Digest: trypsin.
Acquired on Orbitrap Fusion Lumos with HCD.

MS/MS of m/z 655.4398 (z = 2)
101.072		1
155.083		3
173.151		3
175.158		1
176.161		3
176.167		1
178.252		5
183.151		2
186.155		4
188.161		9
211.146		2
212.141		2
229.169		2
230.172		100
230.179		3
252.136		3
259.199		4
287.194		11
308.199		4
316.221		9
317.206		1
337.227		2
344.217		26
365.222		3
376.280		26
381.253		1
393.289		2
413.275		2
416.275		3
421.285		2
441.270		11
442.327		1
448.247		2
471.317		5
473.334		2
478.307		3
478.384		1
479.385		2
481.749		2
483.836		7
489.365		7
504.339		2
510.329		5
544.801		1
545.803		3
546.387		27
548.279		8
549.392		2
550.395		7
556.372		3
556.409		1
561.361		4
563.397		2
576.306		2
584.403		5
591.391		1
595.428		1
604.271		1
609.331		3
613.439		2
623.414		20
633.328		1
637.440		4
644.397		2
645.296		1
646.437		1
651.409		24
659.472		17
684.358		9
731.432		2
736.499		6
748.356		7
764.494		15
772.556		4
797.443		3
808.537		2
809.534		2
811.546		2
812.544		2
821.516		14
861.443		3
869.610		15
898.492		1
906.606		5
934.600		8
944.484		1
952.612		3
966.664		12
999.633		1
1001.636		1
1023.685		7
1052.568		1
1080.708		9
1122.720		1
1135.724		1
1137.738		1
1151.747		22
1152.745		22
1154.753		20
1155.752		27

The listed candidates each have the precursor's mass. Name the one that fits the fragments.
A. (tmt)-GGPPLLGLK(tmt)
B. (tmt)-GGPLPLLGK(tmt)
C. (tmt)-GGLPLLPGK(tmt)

Candidate A, (tmt)-GGPPLLGLK(tmt). Matched b and y ions per candidate: 16 for A, 13 for B and 7 for C.

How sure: secure, 99%
Marked peaks: 230.172 -> cleaved tag, 252.136 -> internal GPP, 259.199 -> a1, 287.194 -> b1, 308.199 -> internal PPL, 316.221 -> a2, 344.217 -> b2, 365.222 -> internal GPPL, 376.280 -> y1, 381.253 -> internal PLLG, 413.275 -> a3, 421.285 -> internal PPLL, 441.270 -> b3, 478.307 -> internal PPLLG, 483.836 -> y7++, 489.365 -> y2, 546.387 -> y3, 591.391 -> internal PPLLGL, 623.414 -> a5, 646.437 -> precursor-H2O++, 651.409 -> b5, 659.472 -> y4, 736.499 -> a6, 764.494 -> b6, 772.556 -> y5, 821.516 -> b7, 869.610 -> y6, 906.606 -> a8, 934.600 -> b8, 966.664 -> y7, 1023.685 -> y8